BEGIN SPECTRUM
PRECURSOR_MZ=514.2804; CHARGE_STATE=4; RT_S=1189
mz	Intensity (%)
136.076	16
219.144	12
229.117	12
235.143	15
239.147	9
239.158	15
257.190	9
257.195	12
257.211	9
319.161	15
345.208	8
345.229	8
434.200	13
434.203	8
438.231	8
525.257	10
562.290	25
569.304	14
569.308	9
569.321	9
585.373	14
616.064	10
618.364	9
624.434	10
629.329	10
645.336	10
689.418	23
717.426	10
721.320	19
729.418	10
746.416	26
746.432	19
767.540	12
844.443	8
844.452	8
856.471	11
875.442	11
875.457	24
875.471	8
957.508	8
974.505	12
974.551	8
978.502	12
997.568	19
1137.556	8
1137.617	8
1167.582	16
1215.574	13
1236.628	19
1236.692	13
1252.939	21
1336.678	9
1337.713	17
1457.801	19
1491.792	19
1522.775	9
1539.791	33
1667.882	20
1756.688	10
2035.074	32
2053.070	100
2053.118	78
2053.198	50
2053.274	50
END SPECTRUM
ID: RVKDFATVYVEAIKDSGR [90%]
Precursor error: -1.5 ppm
Bond coverage: 6 of 17
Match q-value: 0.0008
Protein: Apolipoprotein A-I (APOA1, P15497)
Protein positions: 33-50
Measured neutral mass: 2053.092 Da
Peak identities: 434.200 is y_4 | 562.290 is y_5 | 746.416 is y_7 | 875.457 is y_8 | 438.231 is y_8 2+ | 569.304 is y_10 2+ | 1337.713 is y_12 | 957.508 is y_9-NH3 | 239.147 is b_2-NH3 | 629.329 is b_5-NH3 | 136.076 is imm Y

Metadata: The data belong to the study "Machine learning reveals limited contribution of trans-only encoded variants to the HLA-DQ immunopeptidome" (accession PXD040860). Organism(s): Homo sapiens. The sample: run type: fraction series; strain: IHW09052; material: HLA-homozygous B lymphoblastoid cells; medium: RPMI with 15% fetal bovine serum and sodium pyruvate; extract: HLA-DQ-bound peptides (SPVL3 antibody affinity eluate); fraction: RP-HPLC fraction 22. The workflow contained no protease digestion step. Measurements were performed with TripleTOF 5600 as the instrument.